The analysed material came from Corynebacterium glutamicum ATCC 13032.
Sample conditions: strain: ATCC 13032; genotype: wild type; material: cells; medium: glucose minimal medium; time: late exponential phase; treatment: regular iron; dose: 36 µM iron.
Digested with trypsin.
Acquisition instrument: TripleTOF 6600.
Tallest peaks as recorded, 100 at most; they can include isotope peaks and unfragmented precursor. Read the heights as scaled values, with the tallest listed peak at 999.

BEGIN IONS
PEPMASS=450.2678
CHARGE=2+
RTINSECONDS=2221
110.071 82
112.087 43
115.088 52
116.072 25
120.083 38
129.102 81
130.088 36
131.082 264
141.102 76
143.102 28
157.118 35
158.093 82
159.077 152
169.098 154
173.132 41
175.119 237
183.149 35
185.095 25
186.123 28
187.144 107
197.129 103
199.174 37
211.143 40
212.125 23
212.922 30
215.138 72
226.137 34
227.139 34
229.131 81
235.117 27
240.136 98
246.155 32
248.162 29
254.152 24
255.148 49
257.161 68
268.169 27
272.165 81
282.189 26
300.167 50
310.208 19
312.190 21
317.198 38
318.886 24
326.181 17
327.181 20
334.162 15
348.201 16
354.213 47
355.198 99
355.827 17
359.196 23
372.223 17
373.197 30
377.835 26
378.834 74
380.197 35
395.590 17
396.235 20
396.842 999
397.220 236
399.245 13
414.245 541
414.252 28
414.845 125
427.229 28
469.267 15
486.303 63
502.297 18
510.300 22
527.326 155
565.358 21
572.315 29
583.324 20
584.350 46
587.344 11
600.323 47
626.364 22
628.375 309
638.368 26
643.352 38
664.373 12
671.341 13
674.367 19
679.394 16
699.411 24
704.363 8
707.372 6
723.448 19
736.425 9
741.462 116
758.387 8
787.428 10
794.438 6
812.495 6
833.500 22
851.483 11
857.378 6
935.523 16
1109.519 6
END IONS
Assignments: y1 (175.12), y2 (246.16), y3 (317.20), y4 (414.25), y5 (527.33), y6 (628.38), y7 (741.46), y8 (812.50), b2 (159.08), b3 (272.17), y1-17 (158.09), y2-17 (229.13), y3-17 (300.17), y4-18 (396.24), y4-17 (397.22), y5-17 (510.30), y7-18 (723.45), b3-18 (254.15), b4-18 (355.20), a2 (131.08), PA-28 internal (141.10), PA internal (169.10), IP-28 internal (183.15), LT-28 internal (187.14), LT-18 internal (197.13), IP internal (211.14), LT internal (215.14), PAA internal (240.14), TIP internal (312.19), imm R-17 (112.09)
Proposed sequence: SALTIPAAR (0.99)
Modifications: none
Molecular formula: C39H70N12O12
Matched intensity: 53%
Source protein: Uroporphyrinogen decarboxylase (hemE, Q8NT75)
Organism: Corynebacterium glutamicum
Observed mass: 898.521 Da
Residues whose order the peaks leave open: none